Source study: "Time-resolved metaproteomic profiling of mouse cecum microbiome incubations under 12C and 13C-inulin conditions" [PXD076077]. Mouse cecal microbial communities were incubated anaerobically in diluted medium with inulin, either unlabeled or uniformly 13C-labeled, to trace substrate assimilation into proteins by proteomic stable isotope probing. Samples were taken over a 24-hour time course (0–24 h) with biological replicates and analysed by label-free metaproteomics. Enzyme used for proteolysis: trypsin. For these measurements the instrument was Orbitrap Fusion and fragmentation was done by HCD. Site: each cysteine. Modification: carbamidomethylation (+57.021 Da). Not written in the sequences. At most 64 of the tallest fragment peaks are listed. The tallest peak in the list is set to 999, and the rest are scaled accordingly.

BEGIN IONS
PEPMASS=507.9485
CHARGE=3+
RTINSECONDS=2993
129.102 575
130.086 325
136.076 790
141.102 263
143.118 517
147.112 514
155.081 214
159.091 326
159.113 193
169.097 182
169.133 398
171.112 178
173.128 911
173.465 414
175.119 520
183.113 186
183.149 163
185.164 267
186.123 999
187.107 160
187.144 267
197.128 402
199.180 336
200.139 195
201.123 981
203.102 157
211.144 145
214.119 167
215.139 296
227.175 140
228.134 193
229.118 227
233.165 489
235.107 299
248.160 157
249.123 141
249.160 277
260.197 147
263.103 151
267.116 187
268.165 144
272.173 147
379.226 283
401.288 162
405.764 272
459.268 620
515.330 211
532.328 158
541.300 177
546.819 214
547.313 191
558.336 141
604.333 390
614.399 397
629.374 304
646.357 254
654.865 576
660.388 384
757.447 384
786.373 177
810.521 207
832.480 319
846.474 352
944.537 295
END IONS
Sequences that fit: {"NVGLGHGNLGAMLLR": "confident"}
Elemental formula: C65H112N22O18S | Calculated monoisotopic mass: 1520.8246 Da | Precursor mass error: -0.6 ppm | Share of listed intensity explained: 18% | Backbone bonds with an ion: 7 of 14 | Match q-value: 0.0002 | Observed mass: 1520.824 Da
Ions assigned: 175.119 is y1 | 401.288 is y3 | 532.328 is y4 | 660.388 is y6 | 944.537 is y9 | 541.300 is y10^2 | 654.865 is y13^2 | 214.119 is b2 | 646.357 is y13-NH3^2 | 186.123 is a2